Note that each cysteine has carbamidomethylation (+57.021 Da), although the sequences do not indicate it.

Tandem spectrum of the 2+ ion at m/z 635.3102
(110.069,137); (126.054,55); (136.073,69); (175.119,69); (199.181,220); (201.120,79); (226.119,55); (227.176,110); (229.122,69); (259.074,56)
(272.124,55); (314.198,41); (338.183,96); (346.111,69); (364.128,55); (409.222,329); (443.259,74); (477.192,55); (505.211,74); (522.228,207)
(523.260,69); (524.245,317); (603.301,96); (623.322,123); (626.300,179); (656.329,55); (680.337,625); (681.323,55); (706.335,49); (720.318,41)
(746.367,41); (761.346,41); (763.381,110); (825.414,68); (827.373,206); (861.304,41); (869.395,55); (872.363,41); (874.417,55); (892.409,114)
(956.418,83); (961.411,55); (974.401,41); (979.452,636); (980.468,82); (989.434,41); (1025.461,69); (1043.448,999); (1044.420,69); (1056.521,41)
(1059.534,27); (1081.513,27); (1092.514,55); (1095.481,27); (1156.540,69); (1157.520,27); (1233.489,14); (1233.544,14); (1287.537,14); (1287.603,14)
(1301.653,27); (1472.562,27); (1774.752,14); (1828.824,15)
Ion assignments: 136.07 (immonium Y); 175.12 (y1); 199.18 (a2); 227.18 (b2); 272.12 (int GVD); 338.18 (y2); 409.22 (y3); 522.23 (y9^2); 524.25 (y4); 623.32 (y5); 626.30 (p-H2O^2); 680.34 (y6); 827.37 (y7); 956.42 (y8); 979.45 (y9-CH4SO); 1043.45 (y9); 1156.54 (y10)
Peptide call: LLSEM[Oxidation]GVDAYR (0.99)
Modified residues: oxidation on M5; Molecular formula: C54H88N14O19S; Calculated mass: 1268.6071 Da; Intensity explained: 64%; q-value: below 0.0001; Precursor neutral mass: 1268.606 Da; Order not fixed by the main ion series: none

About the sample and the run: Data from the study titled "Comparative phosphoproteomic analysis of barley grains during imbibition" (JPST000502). Recorded for this sample: organism: Hordeum vulgare; strain: Golden Promise; material: embryo; extract: phosphopeptide enrichment (HAMMOC, titania). Enzyme: trypsin. Spectra were acquired on TripleTOF 5600.